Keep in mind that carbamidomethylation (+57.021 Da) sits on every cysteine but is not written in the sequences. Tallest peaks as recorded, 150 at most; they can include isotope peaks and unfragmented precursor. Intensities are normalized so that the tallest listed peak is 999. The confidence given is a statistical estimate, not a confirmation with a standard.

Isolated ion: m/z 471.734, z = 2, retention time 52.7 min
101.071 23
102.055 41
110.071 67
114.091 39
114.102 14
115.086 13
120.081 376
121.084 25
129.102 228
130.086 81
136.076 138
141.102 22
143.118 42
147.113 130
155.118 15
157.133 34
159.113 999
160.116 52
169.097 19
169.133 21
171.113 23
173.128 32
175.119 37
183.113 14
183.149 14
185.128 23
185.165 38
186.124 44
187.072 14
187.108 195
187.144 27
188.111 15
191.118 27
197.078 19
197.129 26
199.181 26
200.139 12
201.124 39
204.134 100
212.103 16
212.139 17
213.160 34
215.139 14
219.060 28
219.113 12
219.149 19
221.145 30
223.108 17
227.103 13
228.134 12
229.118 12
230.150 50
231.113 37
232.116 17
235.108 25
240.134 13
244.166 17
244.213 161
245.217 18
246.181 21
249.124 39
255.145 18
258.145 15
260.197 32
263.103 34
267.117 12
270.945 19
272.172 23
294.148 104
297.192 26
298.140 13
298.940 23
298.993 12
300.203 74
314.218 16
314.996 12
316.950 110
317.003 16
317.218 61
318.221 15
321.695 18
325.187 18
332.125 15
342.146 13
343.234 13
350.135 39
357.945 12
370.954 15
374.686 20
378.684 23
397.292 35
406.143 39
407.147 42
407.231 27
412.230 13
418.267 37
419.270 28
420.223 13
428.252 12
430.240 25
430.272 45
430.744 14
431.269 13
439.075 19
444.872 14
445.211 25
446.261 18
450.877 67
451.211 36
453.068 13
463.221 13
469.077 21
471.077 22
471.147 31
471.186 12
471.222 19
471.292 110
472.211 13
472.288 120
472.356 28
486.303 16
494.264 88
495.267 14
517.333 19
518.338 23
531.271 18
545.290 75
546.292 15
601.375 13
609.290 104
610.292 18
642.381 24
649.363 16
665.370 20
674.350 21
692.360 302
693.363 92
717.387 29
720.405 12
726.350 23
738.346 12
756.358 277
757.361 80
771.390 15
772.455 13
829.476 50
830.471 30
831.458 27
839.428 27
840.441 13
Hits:
- SVFDSLM[Oxidation]K 99%
Modified residues: oxidation on M7
Calculated monoisotopic mass: 941.4528 Da
Bonds covered: 6 of 7
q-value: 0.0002
Source protein: BRO1 domain-containing protein (EHI_167710, C4M7Z2)
Location: 280-287
Assignments: 120.081 (imm. F); 121.084 (imm. F M+1); 129.102 (y1-H2O); 130.086 (y1-NH3); 147.113 (y1); 159.113 (a2); 160.116 (a2 M+1); 169.097 (b2-H2O); 173.128 (SL-CO internal); 183.113 (SL-H2O internal); 187.108 (b2); 188.111 (b2 M+1); 201.124 (SL internal); 230.150 (y2-CH4SO); 235.108 (FD-CO internal); 263.103 (FD internal); 294.148 (y2); 332.125 (FDS-H2O internal); 343.234 (y3-CH4SO); 350.135 (FDS internal); 378.684 (y6²⁺); 407.231 (y3); 463.221 (p-NH3²⁺); 494.264 (y4); 495.267 (y4 M+1); 545.290 (y5-CH4SO); 546.292 (y5-CH4SO M+1); 609.290 (y5); 610.292 (y5 M+1); 692.360 (y6-CH4SO); 693.363 (y6-CH4SO M+1); 738.346 (y6-H2O); 756.358 (y6); 757.361 (y6 M+1)

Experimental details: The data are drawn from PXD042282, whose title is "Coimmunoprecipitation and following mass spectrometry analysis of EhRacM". The analysed material came from Entamoeba histolytica HM-1:IMSS. Sample details: strain: HM-1:IMSS; material: trophozoites; genotype: HA-EhRacM overexpression; treatment: DSP crosslinking; medium: BIS medium; extract: anti-HA co-immunoprecipitation eluate. For digestion, trypsin was used. These spectra were measured on Orbitrap Fusion Lumos.